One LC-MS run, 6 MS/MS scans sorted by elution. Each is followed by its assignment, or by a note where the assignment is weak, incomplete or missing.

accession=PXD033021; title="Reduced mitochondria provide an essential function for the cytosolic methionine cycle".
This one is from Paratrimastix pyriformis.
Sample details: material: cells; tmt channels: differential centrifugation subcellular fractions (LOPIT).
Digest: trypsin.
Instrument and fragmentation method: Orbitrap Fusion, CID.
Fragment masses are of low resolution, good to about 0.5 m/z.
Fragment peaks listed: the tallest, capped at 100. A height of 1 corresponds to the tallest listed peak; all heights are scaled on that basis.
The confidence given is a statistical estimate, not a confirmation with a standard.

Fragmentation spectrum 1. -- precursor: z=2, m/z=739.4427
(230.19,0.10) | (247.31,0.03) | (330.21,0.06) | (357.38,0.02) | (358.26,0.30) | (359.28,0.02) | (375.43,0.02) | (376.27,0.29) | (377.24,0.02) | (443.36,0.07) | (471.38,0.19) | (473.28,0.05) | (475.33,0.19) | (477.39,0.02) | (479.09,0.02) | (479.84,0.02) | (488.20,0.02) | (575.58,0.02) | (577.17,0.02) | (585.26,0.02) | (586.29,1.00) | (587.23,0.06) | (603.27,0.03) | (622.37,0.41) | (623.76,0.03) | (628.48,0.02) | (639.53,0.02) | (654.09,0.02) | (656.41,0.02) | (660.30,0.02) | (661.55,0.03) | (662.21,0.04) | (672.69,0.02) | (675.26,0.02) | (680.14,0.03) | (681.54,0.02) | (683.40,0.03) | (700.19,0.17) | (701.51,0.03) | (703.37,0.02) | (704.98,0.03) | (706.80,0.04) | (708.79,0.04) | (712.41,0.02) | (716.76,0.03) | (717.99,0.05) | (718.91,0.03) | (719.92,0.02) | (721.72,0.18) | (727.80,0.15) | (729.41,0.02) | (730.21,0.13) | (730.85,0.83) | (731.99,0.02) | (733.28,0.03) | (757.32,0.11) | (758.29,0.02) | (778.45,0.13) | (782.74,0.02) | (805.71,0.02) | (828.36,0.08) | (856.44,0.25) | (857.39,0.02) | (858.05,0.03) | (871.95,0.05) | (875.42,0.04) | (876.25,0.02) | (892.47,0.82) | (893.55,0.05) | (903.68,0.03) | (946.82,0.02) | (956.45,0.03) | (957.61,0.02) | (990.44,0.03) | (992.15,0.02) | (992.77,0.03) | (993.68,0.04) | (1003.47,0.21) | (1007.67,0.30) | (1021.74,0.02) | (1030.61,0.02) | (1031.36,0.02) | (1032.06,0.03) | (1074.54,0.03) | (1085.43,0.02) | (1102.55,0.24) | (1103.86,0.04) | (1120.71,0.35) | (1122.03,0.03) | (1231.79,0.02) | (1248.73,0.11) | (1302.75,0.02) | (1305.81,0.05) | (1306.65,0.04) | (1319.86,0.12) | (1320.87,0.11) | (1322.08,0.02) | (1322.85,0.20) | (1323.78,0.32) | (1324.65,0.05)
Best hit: [TMT6plex]-QINN[Deamidated]GVFVK[TMT6plex] (prob. 80%); alternatively [TMT6plex]-QIN[Deamidated]NGVFVK[TMT6plex] (prob. 20%)
Labelled peaks for the first candidate:
330.21: a1
358.26: b1
376.27: y1
377.24: y1 isotope
443.36: a2
471.38: b2
475.33: y2
622.37: y3
683.40: b4-NH3
700.19: b4
721.72: y4
729.41: a5
730.85: prec-H2O²⁺
757.32: b5
758.29: b5 isotope
778.45: y5
856.44: b6
857.39: b6 isotope
990.44: y7-NH3
1003.47: b7
1007.67: y7
1102.55: b8
1120.71: y8

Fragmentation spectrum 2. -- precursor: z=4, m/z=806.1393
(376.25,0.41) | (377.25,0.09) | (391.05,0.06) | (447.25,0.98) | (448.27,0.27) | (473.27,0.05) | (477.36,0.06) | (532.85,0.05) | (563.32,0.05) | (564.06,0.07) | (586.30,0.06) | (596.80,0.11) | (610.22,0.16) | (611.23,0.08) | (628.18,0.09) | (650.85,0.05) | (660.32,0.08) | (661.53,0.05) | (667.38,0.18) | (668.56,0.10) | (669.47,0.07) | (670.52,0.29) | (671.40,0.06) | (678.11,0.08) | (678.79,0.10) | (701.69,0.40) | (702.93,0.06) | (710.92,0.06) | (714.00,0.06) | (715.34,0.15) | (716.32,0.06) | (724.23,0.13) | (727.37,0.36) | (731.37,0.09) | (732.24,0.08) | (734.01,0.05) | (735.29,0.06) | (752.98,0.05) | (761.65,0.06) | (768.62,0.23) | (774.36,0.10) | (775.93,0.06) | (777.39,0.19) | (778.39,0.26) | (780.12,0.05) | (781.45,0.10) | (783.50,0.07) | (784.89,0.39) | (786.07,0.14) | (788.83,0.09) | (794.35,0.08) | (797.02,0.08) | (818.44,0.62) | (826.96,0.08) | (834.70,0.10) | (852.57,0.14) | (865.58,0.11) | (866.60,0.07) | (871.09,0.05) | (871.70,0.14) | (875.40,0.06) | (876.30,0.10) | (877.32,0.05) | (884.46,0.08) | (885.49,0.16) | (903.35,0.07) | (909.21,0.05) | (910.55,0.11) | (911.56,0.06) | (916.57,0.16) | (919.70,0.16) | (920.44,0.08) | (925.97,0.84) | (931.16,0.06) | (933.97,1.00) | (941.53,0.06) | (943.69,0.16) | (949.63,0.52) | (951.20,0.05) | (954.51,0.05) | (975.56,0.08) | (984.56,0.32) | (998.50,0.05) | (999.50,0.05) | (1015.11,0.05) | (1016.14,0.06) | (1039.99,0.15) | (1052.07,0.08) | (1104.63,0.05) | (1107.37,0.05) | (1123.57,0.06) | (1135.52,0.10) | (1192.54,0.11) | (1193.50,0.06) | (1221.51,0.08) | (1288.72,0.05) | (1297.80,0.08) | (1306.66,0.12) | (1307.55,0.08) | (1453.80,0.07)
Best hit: [TMT6plex]-DQIESM[Oxidation]GGEFLTVN[Deamidated]VTEDGNGGGGYAK[TMT6plex] isolated at M+1 (prob. 50%); alternatively [TMT6plex]-DQIESM[Oxidation]GGEFLTVNVTEDGN[Deamidated]GGGGYAK[TMT6plex] isolated at M+1 (prob. 40%)
Labelled peaks for the first candidate:
376.25: y1
377.25: y1 isotope
447.25: y2
448.27: y2 isotope
473.27: b2
586.30: b3
610.22: y3
611.23: y3 isotope
667.38: y4
668.56: y4 isotope
715.34: b4
716.32: b4 isotope
727.37: y13²⁺
774.36: a5
781.45: y6
784.89: y14²⁺
826.96: b13²⁺
834.70: y15²⁺
884.46: b14²⁺
933.97: b15²⁺
941.53: y17²⁺
984.56: b16²⁺
1015.11: y18²⁺
1039.99: b17-H2O²⁺
1135.52: b19²⁺
1192.54: b9
1193.50: b9 isotope
1453.80: y13

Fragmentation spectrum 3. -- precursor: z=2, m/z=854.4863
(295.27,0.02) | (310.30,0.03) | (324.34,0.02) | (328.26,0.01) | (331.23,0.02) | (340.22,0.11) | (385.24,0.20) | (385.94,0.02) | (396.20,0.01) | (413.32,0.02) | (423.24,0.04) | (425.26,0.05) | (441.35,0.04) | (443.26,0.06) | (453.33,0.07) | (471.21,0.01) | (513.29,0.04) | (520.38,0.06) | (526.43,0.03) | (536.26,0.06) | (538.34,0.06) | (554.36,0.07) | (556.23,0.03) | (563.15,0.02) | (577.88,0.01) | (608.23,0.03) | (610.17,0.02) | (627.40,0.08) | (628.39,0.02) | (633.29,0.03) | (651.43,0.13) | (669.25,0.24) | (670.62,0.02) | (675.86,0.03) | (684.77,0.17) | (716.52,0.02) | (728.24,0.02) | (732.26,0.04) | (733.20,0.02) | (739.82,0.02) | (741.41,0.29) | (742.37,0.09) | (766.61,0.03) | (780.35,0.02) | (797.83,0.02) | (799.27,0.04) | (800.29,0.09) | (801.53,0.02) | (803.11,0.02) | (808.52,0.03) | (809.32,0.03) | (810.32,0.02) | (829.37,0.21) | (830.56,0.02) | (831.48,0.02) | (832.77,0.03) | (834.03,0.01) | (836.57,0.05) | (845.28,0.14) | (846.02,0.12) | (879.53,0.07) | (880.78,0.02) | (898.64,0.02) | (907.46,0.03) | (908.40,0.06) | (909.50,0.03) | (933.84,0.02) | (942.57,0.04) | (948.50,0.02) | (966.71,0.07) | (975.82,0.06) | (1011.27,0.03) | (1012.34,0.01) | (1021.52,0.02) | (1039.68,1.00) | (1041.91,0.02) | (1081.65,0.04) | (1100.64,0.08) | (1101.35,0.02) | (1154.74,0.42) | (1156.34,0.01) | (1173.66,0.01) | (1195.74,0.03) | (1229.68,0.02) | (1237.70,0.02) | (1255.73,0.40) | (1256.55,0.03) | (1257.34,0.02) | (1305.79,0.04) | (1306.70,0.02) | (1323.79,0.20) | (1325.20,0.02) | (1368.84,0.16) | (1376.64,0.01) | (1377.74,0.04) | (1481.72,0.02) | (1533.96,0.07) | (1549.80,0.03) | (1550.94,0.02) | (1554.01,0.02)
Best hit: LLILTDPLSDNQPIR (prob. 99%)
PTMs: none
Chemical formula: C76H130N20O24
Cleavages seen: 12 of 14
Labelled peaks:
340.22: b3
385.24: y3
425.26: a4
453.33: b4
513.29: y4
520.38: y9²⁺
526.43: a5
536.26: b5-H2O
554.36: b5
627.40: y5
651.43: b6-H2O
669.25: b6
684.77: y12²⁺
741.41: y13²⁺
766.61: b7
829.37: y7
830.56: y7 isotope
845.28: prec-H2O²⁺
879.53: b8
942.57: y8
966.71: b9
1039.68: y9
1081.65: b10
1154.74: y10
1195.74: b11
1237.70: y11-H2O
1255.73: y11
1256.55: y11 isotope
1305.79: b12-H2O
1323.79: b12
1368.84: y12
1533.96: b14

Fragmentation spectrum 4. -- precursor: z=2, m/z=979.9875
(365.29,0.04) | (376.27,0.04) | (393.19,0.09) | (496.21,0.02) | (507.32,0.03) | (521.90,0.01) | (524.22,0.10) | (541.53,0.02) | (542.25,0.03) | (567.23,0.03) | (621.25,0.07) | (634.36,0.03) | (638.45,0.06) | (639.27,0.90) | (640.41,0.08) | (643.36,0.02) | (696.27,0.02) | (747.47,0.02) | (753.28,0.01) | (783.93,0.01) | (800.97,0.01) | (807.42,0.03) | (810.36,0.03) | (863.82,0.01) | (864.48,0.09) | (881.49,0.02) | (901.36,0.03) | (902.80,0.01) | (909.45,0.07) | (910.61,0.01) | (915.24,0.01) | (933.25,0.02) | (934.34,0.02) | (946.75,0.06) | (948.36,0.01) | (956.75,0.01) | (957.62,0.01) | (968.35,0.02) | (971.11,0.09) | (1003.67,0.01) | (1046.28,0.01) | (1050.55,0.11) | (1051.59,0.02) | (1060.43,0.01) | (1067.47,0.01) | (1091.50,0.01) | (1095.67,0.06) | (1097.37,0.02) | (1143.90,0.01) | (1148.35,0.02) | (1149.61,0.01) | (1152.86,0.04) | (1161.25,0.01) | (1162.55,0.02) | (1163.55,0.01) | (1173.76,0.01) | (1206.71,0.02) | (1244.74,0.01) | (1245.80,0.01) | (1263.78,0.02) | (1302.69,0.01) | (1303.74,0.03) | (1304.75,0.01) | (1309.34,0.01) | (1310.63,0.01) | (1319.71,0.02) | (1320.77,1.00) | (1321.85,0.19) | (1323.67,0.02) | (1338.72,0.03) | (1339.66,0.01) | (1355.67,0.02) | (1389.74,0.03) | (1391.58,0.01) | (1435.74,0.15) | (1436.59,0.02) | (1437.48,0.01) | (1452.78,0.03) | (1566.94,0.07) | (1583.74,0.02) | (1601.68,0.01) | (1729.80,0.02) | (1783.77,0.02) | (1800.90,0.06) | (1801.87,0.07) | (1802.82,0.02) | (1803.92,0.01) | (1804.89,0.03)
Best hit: [TMT6plex]-YMN[Deamidated]GGGVWGWNMK[TMT6plex] (prob. 98%)
PTMs: a TMT 6/10/11-plex tag on the N-terminus, deamidation on N3 and a TMT 6/10/11-plex tag on K13
Chemical formula: C84[13C]8H133N19[15N]2O22S2
Cleavages seen: 11 of 12
Labelled peaks:
365.29: a1
376.27: y1
393.19: b1
496.21: a2
507.32: y2
524.22: b2
639.27: b3
640.41: b3 isotope
807.42: y4
810.36: b6
864.48: y5
881.49: a7
909.45: b7
910.61: b7 isotope
971.11: prec-H2O²⁺
1050.55: y6
1051.59: y6 isotope
1095.67: b8
1263.78: y9
1303.74: y10-NH3
1304.75: y10-NH3 isotope
1320.77: y10
1321.85: y10 isotope
1338.72: b10
1339.66: b10 isotope
1435.74: y11
1436.59: y11 isotope
1452.78: b11
1566.94: y12
1583.74: b12

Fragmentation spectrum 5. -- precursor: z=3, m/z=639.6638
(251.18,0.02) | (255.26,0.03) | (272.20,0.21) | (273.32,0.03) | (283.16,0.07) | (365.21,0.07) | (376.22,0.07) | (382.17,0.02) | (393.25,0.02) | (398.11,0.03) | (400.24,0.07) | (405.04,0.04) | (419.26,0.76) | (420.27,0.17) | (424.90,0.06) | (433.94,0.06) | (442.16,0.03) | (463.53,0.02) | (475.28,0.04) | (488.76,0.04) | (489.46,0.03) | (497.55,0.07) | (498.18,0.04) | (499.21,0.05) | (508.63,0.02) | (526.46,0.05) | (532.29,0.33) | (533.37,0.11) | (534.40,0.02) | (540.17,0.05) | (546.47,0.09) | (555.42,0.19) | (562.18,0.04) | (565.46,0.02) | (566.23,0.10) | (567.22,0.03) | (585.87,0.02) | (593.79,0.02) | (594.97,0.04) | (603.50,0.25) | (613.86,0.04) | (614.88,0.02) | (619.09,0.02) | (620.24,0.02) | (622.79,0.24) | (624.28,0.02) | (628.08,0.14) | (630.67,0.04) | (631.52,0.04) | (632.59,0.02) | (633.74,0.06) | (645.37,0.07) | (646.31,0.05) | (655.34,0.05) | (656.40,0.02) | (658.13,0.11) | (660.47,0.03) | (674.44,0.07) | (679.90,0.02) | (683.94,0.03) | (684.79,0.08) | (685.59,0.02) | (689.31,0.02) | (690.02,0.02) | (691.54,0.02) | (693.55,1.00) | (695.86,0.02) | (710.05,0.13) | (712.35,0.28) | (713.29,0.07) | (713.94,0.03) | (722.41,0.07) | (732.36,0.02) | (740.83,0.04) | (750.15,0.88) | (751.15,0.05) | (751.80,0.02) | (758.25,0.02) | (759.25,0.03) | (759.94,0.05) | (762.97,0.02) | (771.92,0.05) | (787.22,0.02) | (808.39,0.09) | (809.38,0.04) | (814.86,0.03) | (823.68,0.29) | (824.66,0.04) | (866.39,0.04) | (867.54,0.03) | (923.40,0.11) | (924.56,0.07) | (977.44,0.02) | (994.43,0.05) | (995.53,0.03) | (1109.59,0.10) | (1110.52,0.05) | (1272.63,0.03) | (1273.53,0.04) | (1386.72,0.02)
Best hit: [TMT6plex]-YFN[Deamidated]GPGQDYLLFPR (prob. 99%)
PTMs: a TMT 6/10/11-plex tag on the N-terminus and deamidation on N3
Chemical formula: C89[13C]4H130N19[15N]O24
Cleavages seen: 11 of 13
Labelled peaks:
272.20: y2
365.21: a1
393.25: b1
419.26: y3
420.27: y3 isotope
526.46: y8²⁺
532.29: y4
533.37: y4 isotope
546.47: b8-H2O²⁺ or y9-NH3²⁺
555.42: b8²⁺
603.50: y10²⁺
622.79: y11-H2O²⁺
645.37: y5
655.34: b3
656.40: b3 isotope
684.79: b10-H2O²⁺ or b10-NH3²⁺
689.31: y12²⁺
693.55: b10²⁺
712.35: b4
713.29: b4 isotope
750.15: b11²⁺
762.97: y13²⁺
808.39: y6
823.68: b12²⁺
866.39: b6
923.40: y7
924.56: y7 isotope
994.43: b7
995.53: b7 isotope
1109.59: b8
1110.52: b8 isotope
1272.63: b9

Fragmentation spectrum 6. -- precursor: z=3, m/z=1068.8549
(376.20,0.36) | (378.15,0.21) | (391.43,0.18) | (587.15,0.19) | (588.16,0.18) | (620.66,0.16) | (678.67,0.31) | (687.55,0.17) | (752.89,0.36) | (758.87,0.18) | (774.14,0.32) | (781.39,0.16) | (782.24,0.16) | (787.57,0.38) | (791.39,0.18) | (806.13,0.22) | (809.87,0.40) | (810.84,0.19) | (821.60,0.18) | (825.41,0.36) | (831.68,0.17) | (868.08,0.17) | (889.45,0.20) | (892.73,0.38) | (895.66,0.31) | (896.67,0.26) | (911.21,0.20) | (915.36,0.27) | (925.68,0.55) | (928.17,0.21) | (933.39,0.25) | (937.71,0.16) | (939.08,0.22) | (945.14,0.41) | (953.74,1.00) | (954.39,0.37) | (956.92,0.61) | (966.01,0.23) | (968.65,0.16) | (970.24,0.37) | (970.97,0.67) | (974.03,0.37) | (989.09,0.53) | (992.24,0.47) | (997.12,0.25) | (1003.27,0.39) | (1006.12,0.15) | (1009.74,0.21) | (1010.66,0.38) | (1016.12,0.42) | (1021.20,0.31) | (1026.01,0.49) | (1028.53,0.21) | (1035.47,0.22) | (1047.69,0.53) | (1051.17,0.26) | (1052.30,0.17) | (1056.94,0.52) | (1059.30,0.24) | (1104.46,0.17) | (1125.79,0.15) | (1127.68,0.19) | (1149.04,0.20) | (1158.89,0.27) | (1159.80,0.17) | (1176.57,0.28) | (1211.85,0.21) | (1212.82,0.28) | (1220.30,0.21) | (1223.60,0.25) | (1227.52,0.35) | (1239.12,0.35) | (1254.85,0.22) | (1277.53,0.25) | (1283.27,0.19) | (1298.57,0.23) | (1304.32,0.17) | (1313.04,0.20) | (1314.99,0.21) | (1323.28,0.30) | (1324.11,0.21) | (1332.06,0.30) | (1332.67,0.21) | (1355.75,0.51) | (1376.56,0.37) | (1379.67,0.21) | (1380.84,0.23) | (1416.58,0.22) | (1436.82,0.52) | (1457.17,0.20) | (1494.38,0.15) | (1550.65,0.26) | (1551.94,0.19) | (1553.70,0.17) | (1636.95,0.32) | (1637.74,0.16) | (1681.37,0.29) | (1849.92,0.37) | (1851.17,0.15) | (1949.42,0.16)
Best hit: [TMT6plex]-DQIESMGGEFLTVNVTEDGN[Deamidated]GGGGYAK[TMT6plex] (prob. 90%)
PTMs: a TMT 6/10/11-plex tag on the N-terminus, deamidation on N20 and a TMT 6/10/11-plex tag on K27
Chemical formula: C131[13C]8H216N32[15N]2O50S
Cleavages seen: 13 of 26
Labelled peaks:
376.20: y1
391.43: y6²⁺
678.67: y12²⁺
781.39: y6
821.60: y7-NH3
925.68: b15²⁺
933.39: b6 or y17-NH3²⁺
953.74: y8
1010.66: y9
1047.69: b8
1125.79: y10
1176.57: b9
1212.82: b21²⁺
1254.85: y11
1298.57: b24²⁺
1355.75: y12
1379.67: b25²⁺
1436.82: b11
1636.95: b13
1849.92: b15